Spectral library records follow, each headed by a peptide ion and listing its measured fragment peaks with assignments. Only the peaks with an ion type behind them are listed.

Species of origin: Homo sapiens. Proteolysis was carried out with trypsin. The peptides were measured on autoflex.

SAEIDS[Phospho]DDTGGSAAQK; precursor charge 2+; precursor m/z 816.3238
'288.116' '367' b3 / '346.208' '178' y3 / '373.205' '181' a4 / '401.199' '123' b4 / '417.237' '114' y4 / '516.226' '236' b5 / '561.288' '55' y6 / '567.235' '71' y12-H3PO4++ /
'585.242' '61' b6-H3PO4 / '601.286' '66' y7-NH3 / '618.319' '306' y7 / '623.783' '96' y13-H3PO4++ / '672.770' '210' y13++ / '719.361' '134' y8 / '737.286' '334' y14++ / '767.335' '999' parent-H3PO4++ /
'807.314' '67' parent-H2O++ / '807.818' '169' parent-NH3++ / '834.391' '165' y9 / '913.276' '68' b8 / '916.359' '201' b9-H3PO4 / '949.423' '106' y10 / '1116.412' '136' y11 / '1133.462' '350' y12-H3PO4 /
'1188.477' '50' b13-H3PO4 / '1231.450' '332' y12 / '1344.522' '73' y13 / '1345.532' '107' y13 isotope
Confidence in the match: confident, 99%